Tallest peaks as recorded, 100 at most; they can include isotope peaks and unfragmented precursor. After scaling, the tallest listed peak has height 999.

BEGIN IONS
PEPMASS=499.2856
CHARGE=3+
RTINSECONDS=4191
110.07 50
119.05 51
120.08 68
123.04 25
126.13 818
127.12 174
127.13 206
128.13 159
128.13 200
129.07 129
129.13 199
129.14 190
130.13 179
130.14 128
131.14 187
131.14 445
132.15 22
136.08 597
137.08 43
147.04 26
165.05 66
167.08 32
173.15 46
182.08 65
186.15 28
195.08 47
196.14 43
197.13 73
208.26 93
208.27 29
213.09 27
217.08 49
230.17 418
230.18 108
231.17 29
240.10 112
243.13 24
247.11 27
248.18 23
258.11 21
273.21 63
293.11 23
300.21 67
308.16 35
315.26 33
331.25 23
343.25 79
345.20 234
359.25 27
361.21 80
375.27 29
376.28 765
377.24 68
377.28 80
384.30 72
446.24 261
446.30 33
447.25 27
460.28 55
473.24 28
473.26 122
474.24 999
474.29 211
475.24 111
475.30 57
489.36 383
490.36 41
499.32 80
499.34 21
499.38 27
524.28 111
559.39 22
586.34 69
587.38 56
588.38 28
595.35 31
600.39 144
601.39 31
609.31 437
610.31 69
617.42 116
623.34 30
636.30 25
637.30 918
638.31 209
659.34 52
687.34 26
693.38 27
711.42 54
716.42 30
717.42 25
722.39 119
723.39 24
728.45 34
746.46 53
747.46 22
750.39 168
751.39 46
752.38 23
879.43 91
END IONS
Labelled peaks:
- y1, 376.28
- y2, 489.36
- y3, 617.42
- y4, 746.46
- b1, 345.20
- b2, 474.24
- b3, 637.30
- b4, 750.39
- b5, 879.43
- y1-NH3, 359.25
- y3-NH3, 600.39
- y4-H2O, 728.45
- a2, 446.24
- a3, 609.31
- a4, 722.39
- internal EQ-H2O, 240.10
- internal IE, 243.13
- internal EQ, 258.11
- internal EY, 293.11
- Y immonium, 136.08
- cleaved tag, 230.17
- reporter ion, 126.13
- reporter ion, 127.12
- reporter ion, 127.13
- reporter ion, 128.13
- reporter ion, 128.13
- reporter ion, 129.13
- reporter ion, 129.14
- reporter ion, 130.13
- reporter ion, 130.14
- reporter ion, 131.14
- reporter ion, 131.14
- reporter ion M+1, 132.15
- Y immonium M+1, 137.08
- cleaved tag M+1, 231.17
- y1 M+1, 377.28
- a2 M+1, 447.25
- b2 M+1, 475.24
- y2 M+1, 490.36
- y3-NH3 M+1, 601.39
- a3 M+1, 610.31
- b3 M+1, 638.31
- a4 M+1, 723.39
- y4 M+1, 747.46
- b4 M+1, 751.39
Putative IDs:
1. (tmt)-DEYIEQLK(tmt) (very strong)
Matched intensity: 77%; Bonds covered: 7 of 7; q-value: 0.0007; From protein: Cytoskeleton-associated protein 5 (CKAP5, Q14008)

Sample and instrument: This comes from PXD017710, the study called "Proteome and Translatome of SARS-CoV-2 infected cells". The origin of the sample is Homo sapiens. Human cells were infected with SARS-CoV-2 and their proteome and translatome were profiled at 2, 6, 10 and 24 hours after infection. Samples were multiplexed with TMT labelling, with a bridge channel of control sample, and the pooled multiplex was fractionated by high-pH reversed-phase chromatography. Recorded for this sample: run type: fraction series; material: cells; fraction: 3. The proteins underwent trypsin digestion. Acquired on Q Exactive HF with HCD.